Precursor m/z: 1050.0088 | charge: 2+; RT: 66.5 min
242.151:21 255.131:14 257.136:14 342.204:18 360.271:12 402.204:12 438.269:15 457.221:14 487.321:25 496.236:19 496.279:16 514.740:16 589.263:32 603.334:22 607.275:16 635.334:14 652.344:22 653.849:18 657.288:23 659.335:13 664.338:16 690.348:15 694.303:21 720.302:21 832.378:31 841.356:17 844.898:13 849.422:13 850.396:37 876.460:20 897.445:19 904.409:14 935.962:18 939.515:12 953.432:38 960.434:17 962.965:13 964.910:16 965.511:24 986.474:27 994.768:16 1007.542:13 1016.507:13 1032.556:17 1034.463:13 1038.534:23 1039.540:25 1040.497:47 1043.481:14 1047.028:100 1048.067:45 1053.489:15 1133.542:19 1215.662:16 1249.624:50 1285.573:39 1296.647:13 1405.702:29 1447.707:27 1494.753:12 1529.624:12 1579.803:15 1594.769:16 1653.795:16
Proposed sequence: SSLDGFSGVDTQTMWQLVK
Est. probability: 0.90
PTMs: none
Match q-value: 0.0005
Neutral mass: 2098.003 Da
Order not fixed by the main ion series: L3-F6, G8-V9, D10-W15, Q16-K19
Fragment matches: 487.321 (y4), 589.263 (b6-H2O), 607.275 (b6), 694.303 (b7), 832.378 (b9-H2O), 850.396 (b9), 897.445 (y16-H2O^2+), 962.965 (y17^2+), 1016.507 (y8-NH3), 1249.624 (y10), 1405.702 (y12)

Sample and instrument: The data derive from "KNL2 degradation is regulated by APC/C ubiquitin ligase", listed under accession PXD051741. Sample from Arabidopsis thaliana. Recorded for this sample: extract: IgG bead affinity purification, in-gel tryptic digest. Enzyme used for proteolysis: trypsin. Mass spectrometer: maXis.